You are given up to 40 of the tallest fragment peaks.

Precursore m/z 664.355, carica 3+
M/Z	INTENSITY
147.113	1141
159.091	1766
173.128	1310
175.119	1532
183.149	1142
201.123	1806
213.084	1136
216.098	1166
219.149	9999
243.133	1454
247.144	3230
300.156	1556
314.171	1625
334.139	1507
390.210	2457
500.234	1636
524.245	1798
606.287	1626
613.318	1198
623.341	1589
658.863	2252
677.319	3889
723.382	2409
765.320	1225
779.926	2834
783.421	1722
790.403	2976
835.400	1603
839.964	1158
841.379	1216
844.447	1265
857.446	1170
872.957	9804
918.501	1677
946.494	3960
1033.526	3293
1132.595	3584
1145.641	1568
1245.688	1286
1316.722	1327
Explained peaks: 175.119 y1 | 216.098 int SQ | 219.149 a2 | 243.133 int EL | 247.144 b2 | 300.156 int GEL | 314.171 int LEA | 334.139 int FGE | 390.210 y3 | 606.287 y5 | 623.341 y11^2 | 658.863 y12^2 | 677.319 y6 | 723.382 y13^2 | 779.926 y14^2 | 790.403 y7 | 844.447 y15^2 | 872.957 y16^2 | 918.501 y8 | 946.494 y17^2 | 1033.526 y9 | 1132.595 y10 | 1245.688 y11 | 1316.722 y12
Match: VFGELEAIVDKLATDSQR
How sure: confident, 99%
Modified residues: none; Intensity explained: 75%; Bonds covered: 15 of 17; Protein: Endophilin-A (PSYICH_LOCUS9731, A0A9P0GBG8); Protein positions: 224-241; Species: Psylliodes chrysocephalus; Neutral mass: 1990.043 Da

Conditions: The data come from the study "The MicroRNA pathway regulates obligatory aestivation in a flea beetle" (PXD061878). The material is from Psylliodes chrysocephalus. Recorded for this sample: material: whole body, adult females (pool of 4). Proteins were cut into peptides with trypsin. Instrument and fragmentation method: Q Exactive, HCD.